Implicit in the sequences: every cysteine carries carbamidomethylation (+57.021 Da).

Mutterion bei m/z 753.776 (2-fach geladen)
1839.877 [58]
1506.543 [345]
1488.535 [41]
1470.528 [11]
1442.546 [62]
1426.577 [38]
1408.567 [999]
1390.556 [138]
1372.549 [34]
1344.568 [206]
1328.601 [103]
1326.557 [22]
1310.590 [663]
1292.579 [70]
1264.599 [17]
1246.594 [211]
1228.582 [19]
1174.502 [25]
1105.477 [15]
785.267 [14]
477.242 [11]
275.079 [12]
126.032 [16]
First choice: SM(+15.99)S(+79.97)RTGS(+79.97)FGSTGR
Certainty: 0.50
Other contenders: S(+79.97)M(+15.99)SRTGS(+79.97)FGSTGR 0.15; SM(+15.99)S(+79.97)RT(+79.97)GSFGSTGR 0.15; other 0.20
The peaks do not settle the modification site.
Marked peaks under the best match: 477.242 (y5) | 1105.477 (y10) | 1174.502 (y11-H3PO4) | 785.267 (b7-H3PO4) | 1506.543 (precursor)

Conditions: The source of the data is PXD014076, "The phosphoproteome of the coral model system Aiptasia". Sample species: Exaiptasia diaphana. Conditions of this sample: material: whole anemones; extract: TiO2 phosphopeptide enrichment after high pH fractionation. The peptides result from digestion with trypsin. Processing: isotope clusters collapsed and converted to charge 1; other peaks left as measured.